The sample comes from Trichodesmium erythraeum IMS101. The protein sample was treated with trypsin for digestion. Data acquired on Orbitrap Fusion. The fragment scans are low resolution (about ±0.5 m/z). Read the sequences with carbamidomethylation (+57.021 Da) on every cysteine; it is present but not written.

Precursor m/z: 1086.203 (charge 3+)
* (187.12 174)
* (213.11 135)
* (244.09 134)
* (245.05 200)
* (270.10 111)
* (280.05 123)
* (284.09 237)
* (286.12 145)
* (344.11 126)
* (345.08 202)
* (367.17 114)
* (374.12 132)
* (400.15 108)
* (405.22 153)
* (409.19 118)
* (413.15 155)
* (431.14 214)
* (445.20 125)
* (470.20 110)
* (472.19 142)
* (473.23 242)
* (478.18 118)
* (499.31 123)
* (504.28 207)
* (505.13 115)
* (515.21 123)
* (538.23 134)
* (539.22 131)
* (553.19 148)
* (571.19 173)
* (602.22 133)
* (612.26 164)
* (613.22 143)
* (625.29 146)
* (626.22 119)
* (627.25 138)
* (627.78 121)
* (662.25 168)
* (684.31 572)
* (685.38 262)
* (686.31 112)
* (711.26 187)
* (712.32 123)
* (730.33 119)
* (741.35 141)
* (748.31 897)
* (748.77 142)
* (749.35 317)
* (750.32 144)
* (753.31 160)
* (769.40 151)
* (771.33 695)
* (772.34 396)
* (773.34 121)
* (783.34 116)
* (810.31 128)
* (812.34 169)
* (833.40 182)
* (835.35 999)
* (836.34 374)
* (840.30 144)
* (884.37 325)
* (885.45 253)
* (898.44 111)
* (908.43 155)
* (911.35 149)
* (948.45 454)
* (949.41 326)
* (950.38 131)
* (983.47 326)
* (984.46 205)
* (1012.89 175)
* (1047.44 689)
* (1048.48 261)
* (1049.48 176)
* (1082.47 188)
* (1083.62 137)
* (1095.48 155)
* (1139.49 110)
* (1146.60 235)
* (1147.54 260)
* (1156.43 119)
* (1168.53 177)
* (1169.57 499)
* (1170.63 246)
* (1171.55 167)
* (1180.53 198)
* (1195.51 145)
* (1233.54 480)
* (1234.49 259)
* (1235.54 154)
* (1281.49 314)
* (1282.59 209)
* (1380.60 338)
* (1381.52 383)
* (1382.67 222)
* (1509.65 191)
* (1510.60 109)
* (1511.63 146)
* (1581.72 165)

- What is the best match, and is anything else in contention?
  VSDGPDVVFHDLVEATENVSVVISPM(ox)VEEK
Est. probability: 0.99

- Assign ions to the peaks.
  b2 (187.12) | b3-H2O (284.09) | y3 (405.22) | y4 (504.28) | b6-H2O (553.19) | b6 (571.19) | a8 (741.35) | y6 (748.31) | b8 (769.40) | y7 (835.35) | y7 isotope (836.34) | y8 (948.45) | y8 isotope (949.41) | b19++ (1012.89) | y9 (1047.44) | y9 isotope (1048.48) | y10 (1146.60) | b11 (1168.53) | y11 (1233.54) | y11 isotope (1234.49) | b12 (1281.49) | b12 isotope (1282.59) | b13 (1380.60) | b14 (1509.65) | b14 isotope (1510.60)

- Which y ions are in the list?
  y3, y4, y6, y7, y8, y9, y10 and y11.